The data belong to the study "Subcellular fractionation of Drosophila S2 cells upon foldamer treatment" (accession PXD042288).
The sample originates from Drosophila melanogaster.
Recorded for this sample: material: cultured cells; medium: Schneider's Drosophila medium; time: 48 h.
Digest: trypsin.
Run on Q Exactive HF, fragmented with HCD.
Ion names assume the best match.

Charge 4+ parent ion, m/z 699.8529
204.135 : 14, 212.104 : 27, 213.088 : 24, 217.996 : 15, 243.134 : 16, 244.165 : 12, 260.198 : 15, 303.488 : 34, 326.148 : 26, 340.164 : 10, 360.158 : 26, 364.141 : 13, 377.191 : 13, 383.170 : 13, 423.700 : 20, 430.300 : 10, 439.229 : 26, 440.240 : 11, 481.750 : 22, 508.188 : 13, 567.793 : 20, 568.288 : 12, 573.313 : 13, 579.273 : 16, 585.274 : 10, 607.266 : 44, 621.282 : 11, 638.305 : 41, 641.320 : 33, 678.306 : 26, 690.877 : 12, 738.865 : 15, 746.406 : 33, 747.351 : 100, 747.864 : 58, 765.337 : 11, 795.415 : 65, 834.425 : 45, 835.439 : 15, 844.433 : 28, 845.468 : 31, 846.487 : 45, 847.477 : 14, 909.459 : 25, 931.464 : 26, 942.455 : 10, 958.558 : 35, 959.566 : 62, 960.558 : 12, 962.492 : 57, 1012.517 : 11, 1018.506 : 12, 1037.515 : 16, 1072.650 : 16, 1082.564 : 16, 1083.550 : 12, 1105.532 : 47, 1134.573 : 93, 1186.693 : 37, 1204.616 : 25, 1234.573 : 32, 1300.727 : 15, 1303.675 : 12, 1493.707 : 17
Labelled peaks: {"y13^2+": 747.351, "y10": 1134.573, "y7": 795.415, "b9": 962.492, "b20-NH3^2+": 1105.532, "b8": 834.425, "b6": 638.305, "y11^2+": 641.320, "int PDF": 360.158, "y8": 909.459, "b11": 1204.616, "b9^2+": 481.750, "y10^2+": 567.793, "y13": 1493.707, "y9": 1037.515, "int PHAAPV": 573.313, "b12": 1303.675, "b6-NH3": 621.282, "int PQN": 340.164}
Candidate peptides:
  NFPHAAPVQLEVPDFPQNPQQGTHK - 0.90
Modified residues: none | Chemical formula: C126H186N36O37 | Mass error: +1.6 ppm | Source protein: Probable glutamine--tRNA ligase (GlnRS, Q9Y105)